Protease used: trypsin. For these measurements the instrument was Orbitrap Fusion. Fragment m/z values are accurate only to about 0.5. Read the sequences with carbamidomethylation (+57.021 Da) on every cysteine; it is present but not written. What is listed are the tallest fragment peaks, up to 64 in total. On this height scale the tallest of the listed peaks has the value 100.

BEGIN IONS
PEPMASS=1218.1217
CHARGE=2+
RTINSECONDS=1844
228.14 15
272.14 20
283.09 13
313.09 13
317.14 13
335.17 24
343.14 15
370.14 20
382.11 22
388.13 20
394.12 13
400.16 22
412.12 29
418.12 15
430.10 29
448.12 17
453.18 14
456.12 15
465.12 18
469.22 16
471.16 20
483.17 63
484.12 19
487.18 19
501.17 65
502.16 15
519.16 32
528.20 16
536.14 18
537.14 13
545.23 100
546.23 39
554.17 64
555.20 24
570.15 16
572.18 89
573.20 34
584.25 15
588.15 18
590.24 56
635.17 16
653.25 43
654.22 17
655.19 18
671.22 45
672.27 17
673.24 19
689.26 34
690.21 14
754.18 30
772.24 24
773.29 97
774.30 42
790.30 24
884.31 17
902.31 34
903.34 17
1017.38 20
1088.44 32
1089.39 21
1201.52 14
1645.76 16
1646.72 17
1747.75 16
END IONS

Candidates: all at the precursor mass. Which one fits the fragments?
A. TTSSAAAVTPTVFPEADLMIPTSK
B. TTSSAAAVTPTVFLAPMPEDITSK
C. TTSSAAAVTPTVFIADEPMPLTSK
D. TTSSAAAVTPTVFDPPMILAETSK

Best fit: C

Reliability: very high, 99%
Peaks accounted for: {"335.17": "y3", "545.23": "y5", "773.29": "y7", "902.31": "y8", "1017.38": "y9", "1088.44": "y10", "1201.52": "y11", "1645.76": "y15", "519.16": "b6", "590.24": "b7", "689.26": "b8", "790.30": "b9", "317.14": "y3-H2O", "528.20": "y5-NH3", "884.31": "y8-H2O", "272.14": "b3-H2O", "430.10": "b5-H2O", "501.17": "b6-H2O", "572.18": "b7-H2O", "671.22": "b8-H2O", "772.24": "b9-H2O", "448.12": "b5 or y4", "502.16": "b6-H2O iso1", "546.23": "y5 iso1", "573.20": "b7-H2O iso1", "672.27": "b8-H2O iso1", "690.21": "b8 iso1", "774.30": "y7 iso1", "903.34": "y8 iso1", "1089.39": "y10 iso1", "1646.72": "y15 iso1"}